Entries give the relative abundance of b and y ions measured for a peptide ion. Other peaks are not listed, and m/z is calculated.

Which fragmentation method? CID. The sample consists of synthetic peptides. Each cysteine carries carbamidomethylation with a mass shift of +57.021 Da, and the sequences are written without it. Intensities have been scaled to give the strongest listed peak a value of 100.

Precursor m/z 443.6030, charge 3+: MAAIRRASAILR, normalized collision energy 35
175.1190 37 y1
201.1472 2 y3 2+
203.0849 9 b2
272.1572 2 b5 2+
274.1220 10 b3
280.1818 1 y5 2+
288.2030 4 y2
350.2078 27 b6 2+
385.7263 5 b7 2+
387.2061 1 b4
393.7509 17 y7 2+
401.2871 8 y3
429.2423 7 b8 2+
464.7609 18 b9 2+
471.8014 2 y8 2+
472.3242 12 y4
521.3029 52 b10 2+
528.3434 5 y9 2+
543.3072 12 b5
559.3562 14 y5
563.8620 44 y10 2+
577.8450 100 b11 2+
599.3806 16 y11 2+
630.3933 17 y6
699.4083 1 b6
770.4454 1 b7
786.4944 1 y7
857.4774 1 b8
928.5145 1 b9
1041.5986 1 b10

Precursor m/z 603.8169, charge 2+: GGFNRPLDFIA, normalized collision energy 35
203.1390 1 y2
262.1186 1 b3
315.1613 1 b6 2+
350.2074 2 y3
371.7034 1 b7 2+
376.1616 1 b4
416.2398 1 y7 2+
429.2169 1 b8 2+
465.2344 1 y4
473.2613 1 y8 2+
502.7511 18 b9 2+
532.2626 4 b5
546.7955 1 y9 2+
559.2931 100 b10 2+
575.3062 1 y10 2+
578.3184 1 y5
629.3154 1 b6
675.3712 4 y6
742.3995 3 b7
831.4723 1 y7
857.4265 9 b8
945.5153 1 y8
1004.4948 15 b9
1092.5836 1 y9
1117.5789 1 b10

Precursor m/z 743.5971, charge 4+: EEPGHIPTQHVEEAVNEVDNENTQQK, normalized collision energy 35
259.0925 3 b2
275.1714 7 y2
332.1585 1 b6 2+
374.1852 1 y6 2+
376.1807 1 b10 3+
403.2299 8 y3
409.2035 1 b11 3+
413.1667 1 b4
431.2067 4 y7 2+
431.2087 4 b8 2+
452.2177 1 b12 3+
488.7202 14 y8 2+
504.2776 19 y4
518.9109 2 b14 3+
538.2543 12 y9 2+
550.2256 1 b5
551.9338 1 b15 3+
563.7675 1 b10 2+
589.9481 12 b16 3+
602.7756 4 y10 2+
613.3016 6 b11 2+
618.3206 54 y5
661.6398 5 y17 3+
663.3097 2 b6
709.3313 1 y12 2+
747.3632 1 y6
760.3624 1 b7
770.3595 2 y20 3+
777.8628 21 b14 2+
785.3559 2 b21 3+
808.0542 1 y21 3+
809.3712 3 y14 2+
827.3970 100 b15 2+
853.7405 1 y22 3+
861.4061 22 y7
861.4101 22 b8
872.7477 1 y23 3+
873.8925 1 y15 2+
899.7390 7 b24 3+
905.0986 4 y24 3+
923.4267 1 y16 2+
942.4252 44 b25 3+
976.4330 74 y8
989.4687 7 b9
1075.5015 6 y9
1106.5093 1 y19 2+
1126.5276 1 b10
1155.0356 1 y20 2+
1204.5441 4 y10
1211.5776 1 y21 2+
1308.6179 1 y23 2+
1349.1047 1 b24 2+
1354.6385 1 b12

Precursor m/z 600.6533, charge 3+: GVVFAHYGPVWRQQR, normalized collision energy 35
175.1190 1 y1
216.1217 1 y3 2+
256.1656 6 b3
294.1722 1 y4 2+
387.2119 1 y5 2+
387.7003 1 b7 2+
403.2340 2 b4
416.2110 1 b8 2+
431.2361 1 y3
436.7461 1 y6 2+
464.7374 1 b9 2+
474.2711 3 b5
485.2725 4 y7 2+
513.7832 25 y8 2+
587.3372 1 y4
595.3149 23 y9 2+
611.3300 3 b6
663.8444 74 y10 2+
685.3618 1 b12 2+
699.3629 38 y11 2+
772.8971 100 y12 2+
773.4165 100 y5
774.3933 25 b7
822.4313 48 y13 2+
831.4148 1 b8
871.9655 1 y14 2+
872.4849 1 y6
928.4676 1 b9
969.5377 1 y7
1026.5592 1 y8
1027.5360 1 b10
1189.6226 1 y9
1213.6152 1 b11

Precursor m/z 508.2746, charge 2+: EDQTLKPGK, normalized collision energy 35
147.1128 4 y1
204.1343 6 y2
215.1446 1 y4 2+
245.0768 4 b2
301.1870 100 y3
322.2105 1 y6 2+
358.1847 2 b6 2+
373.1354 8 b3
386.2398 45 y7 2+
429.2820 53 y4
435.2218 2 b8 2+
443.7533 18 y8 2+
474.1831 9 b4
542.3661 28 y5
587.2672 31 b5
643.4138 46 y6
715.3621 7 b6
771.4723 11 y7
869.4363 7 b8
886.4993 2 y8

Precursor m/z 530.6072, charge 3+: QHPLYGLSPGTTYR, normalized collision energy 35
169.5948 1 y2 2+
175.1190 4 y1
182.0924 1 b3 2+
220.1186 1 y3 2+
238.6344 1 b4 2+
266.1248 1 b2
270.6425 1 y4 2+
299.1532 1 y5 2+
320.1661 1 b5 2+
347.6796 100 y6 2+
348.6768 41 b6 2+
363.1775 1 b3
391.1956 36 y7 2+
447.7376 2 y8 2+
448.7349 65 b8 2+
476.2484 5 y9 2+
476.2616 5 b4
497.2613 6 b9 2+
540.2776 5 y4
557.7800 2 y10 2+
576.2958 4 b11 2+
597.2991 11 y5
614.3220 2 y11 2+
639.3250 4 b5
694.3519 68 y6
696.3464 13 b6
708.3513 1 b13 2+
731.3779 4 y13 2+
781.3839 9 y7
809.4304 17 b7
894.4680 1 y8
896.4625 34 b8
951.4894 1 y9
993.5153 1 b9
1050.5367 1 b10